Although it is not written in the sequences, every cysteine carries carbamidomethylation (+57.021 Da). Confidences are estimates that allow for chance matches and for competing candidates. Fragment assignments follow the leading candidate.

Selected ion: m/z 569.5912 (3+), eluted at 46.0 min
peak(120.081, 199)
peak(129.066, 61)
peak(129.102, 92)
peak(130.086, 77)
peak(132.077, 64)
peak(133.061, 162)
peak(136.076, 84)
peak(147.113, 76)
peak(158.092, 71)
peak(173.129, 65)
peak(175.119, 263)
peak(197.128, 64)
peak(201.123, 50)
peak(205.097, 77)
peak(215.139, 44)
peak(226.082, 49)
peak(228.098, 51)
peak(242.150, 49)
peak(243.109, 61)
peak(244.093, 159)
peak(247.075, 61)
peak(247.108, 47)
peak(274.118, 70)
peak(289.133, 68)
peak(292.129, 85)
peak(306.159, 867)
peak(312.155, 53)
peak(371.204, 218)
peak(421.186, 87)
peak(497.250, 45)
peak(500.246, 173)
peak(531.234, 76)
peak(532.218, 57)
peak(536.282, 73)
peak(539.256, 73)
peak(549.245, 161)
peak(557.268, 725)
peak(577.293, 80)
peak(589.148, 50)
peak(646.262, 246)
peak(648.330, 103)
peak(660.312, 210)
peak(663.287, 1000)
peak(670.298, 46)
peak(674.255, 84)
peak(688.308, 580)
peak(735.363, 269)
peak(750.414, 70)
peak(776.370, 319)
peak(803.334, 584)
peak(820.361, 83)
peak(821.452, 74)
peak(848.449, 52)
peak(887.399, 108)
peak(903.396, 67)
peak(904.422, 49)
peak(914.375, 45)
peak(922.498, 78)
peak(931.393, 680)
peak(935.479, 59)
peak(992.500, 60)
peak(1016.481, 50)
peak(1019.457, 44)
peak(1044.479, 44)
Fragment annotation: 120.08 -> b2-NH3^2+, 158.09 -> y1-NH3, 175.12 -> y1, 242.15 -> int QI, 243.11 -> int NQ, 244.09 -> int DQ, 247.08 -> int MD, 289.13 -> y2-NH3, 306.16 -> y2, 371.20 -> b3, 421.19 -> y3, 500.25 -> b4, 531.23 -> y4-H2O, 532.22 -> y4-NH3, 539.26 -> b5-H2O, 549.25 -> y4, 557.27 -> b5, 646.26 -> y5-NH3, 660.31 -> a6, 663.29 -> y5, 670.30 -> b6-H2O, 688.31 -> b6, 776.37 -> y6, 803.33 -> b7, 887.40 -> y7-NH3, 903.40 -> a8, 904.42 -> y7, 914.38 -> b8-NH3, 931.39 -> b8, 1016.48 -> a9, 1019.46 -> y8, 1044.48 -> b9
First choice: RVDEGMDQINQDMR
P(correct): 99%
Calculated monoisotopic mass: 1705.7512 Da
Backbone bonds with an ion: 11 of 13
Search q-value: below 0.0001

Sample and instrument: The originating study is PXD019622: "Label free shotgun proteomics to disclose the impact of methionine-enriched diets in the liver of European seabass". This sample is of Dicentrarchus labrax origin. Experimental condition: material: liver; time: 85 days of feeding. The sample was digested using trypsin. The experiment used Q Exactive as its mass spectrometer.